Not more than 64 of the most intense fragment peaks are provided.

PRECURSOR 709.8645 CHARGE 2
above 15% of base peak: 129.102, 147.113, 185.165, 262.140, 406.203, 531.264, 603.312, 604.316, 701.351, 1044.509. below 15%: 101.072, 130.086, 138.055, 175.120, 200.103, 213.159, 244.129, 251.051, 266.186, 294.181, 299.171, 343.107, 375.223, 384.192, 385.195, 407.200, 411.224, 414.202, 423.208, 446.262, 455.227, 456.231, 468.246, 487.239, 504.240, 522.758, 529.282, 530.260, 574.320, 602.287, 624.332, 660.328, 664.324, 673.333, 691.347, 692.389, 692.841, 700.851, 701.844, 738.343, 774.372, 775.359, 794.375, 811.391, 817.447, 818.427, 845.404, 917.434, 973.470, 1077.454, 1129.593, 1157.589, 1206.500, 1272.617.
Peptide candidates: {"RSVSD[Carbamidomethyl]ATAQAIDK": 0.30, "[Carbamidomethyl]-RSVSDATAQAIDK": 0.20}
Observed mass: 1417.714 Da
Fragment assignments for the first candidate: 101.072 = imm(Q); 129.102 = y1-H2O; 130.086 = y1-NH3; 147.113 = y1; 244.129 = y2-H2O; 262.140 = y2; 375.223 = y3; 414.202 = b8-H2O²⁺; 423.208 = b8²⁺; 446.262 = y4; 487.239 = b9²⁺; 522.758 = b10²⁺; 574.320 = y5; 602.287 = b5; 673.333 = b6; 701.351 = parent-NH3²⁺; 774.372 = b7; 817.447 = y8; 845.404 = b8; 973.470 = b9; 1044.509 = b10; 1129.593 = a11; 1157.589 = b11; 1272.617 = b12

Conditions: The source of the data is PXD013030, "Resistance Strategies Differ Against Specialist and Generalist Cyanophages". Experimental condition: organism: Synechococcus; treatment: cyanophage infection. The protease here was trypsin. The instrument was Q Exactive, and the fragmentation method was HCD.